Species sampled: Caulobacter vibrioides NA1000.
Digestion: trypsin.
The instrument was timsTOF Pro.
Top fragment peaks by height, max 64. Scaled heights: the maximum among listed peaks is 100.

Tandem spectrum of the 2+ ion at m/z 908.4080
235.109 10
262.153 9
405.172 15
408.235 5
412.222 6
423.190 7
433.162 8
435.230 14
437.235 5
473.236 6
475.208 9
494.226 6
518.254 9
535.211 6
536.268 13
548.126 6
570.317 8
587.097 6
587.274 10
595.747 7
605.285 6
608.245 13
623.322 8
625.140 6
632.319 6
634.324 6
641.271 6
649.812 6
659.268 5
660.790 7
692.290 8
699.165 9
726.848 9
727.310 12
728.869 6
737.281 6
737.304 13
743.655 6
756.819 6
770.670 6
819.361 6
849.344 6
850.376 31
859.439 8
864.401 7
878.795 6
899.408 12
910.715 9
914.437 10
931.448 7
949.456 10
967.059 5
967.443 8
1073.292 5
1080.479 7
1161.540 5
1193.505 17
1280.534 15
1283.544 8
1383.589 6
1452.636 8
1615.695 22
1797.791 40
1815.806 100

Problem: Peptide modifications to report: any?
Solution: Yes, specifically deamidation on N7 and carbamidomethylation on C14.

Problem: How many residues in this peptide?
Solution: Length: 16 residues.

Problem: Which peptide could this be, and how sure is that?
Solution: ISYATSN[Deamidated]EVLEDAC[Carbamidomethyl]SR (probable)

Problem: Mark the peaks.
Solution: 1815.806 parent | 850.376 y_7 | 1615.695 y_14 | 1193.505 y_10 | 1280.534 y_11 | 435.230 b_4 | 608.245 y_5 | 536.268 b_5 | 899.408 parent-H2O++ | 949.456 y_8 | 475.208 y_4-H2O | 262.153 y_2 | 518.254 b_5-H2O | 1452.636 y_13 | 423.190 internal SYAT | 931.448 y_8-H2O | 605.285 b_6-H2O | 737.281 y_6

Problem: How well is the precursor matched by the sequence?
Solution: +1.2 ppm, based on a calculated m/z of 908.4069.

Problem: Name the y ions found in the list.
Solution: y2, y5, y6, y7, y8, y10, y11, y13 and y14.

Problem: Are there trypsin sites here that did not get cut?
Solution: No missed sites.

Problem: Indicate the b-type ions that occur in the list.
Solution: b4 and b5.